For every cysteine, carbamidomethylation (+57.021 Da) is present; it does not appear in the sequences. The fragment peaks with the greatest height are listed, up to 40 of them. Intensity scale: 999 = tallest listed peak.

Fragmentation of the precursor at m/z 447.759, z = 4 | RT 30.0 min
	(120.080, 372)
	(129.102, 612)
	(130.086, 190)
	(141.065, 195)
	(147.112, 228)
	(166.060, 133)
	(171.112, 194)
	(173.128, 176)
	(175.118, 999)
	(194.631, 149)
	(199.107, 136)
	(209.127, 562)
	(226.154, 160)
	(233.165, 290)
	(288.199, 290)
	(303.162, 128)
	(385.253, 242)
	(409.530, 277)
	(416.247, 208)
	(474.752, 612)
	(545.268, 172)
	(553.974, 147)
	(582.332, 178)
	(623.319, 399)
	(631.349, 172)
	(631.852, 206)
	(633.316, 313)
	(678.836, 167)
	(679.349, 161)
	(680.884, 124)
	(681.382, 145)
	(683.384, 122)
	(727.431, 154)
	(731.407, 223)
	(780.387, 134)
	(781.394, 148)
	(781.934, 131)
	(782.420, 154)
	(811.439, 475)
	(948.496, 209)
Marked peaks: [(175.118, "y1 +R"), (288.199, "y2 +I"), (385.253, "y3 +P"), (582.332, "y5 +NT[Dehydrated]"), (683.384, "y6 +T"), (811.439, "y8 +GA"), (948.496, "y9 +H"), (474.752, "y9(2+)"), (631.349, "y12(2+) +SLI"), (731.407, "y14(2+) +SI"), (781.934, "y15(2+) +T"), (553.974, "y16(3+) +P"), (226.154, "b2 +KP"), (727.431, "b7"), (209.127, "b2-NH3"), (199.107, "b4-NH3(2+)"), (631.852, "y12(2+) iso1")]
Ranking:
1. KPTSISLIHGATNT[Dehydrated]PIR: very likely, 85%
Modified residues: dehydration on T14
Chemical formula: C79H134N24O23
Theoretical neutral mass: 1787.0054 Da
Matched intensity: 50%
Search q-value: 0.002
From protein: Tripeptidyl-peptidase 2 (tpp-2, Q09541)
Residues the ladder does not order: S4-I5, S6-L7, G10-A11, N13-T14

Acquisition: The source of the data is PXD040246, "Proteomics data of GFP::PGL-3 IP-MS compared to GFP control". Taxonomy: Caenorhabditis elegans. Conditions of this sample: material: embryos; treatment: heat stress (26 °C); extract: GFP-Trap immunoprecipitation. Proteolysis: trypsin. The measurements used Orbitrap Exploris 480 as the mass spectrometer and HCD for fragmentation.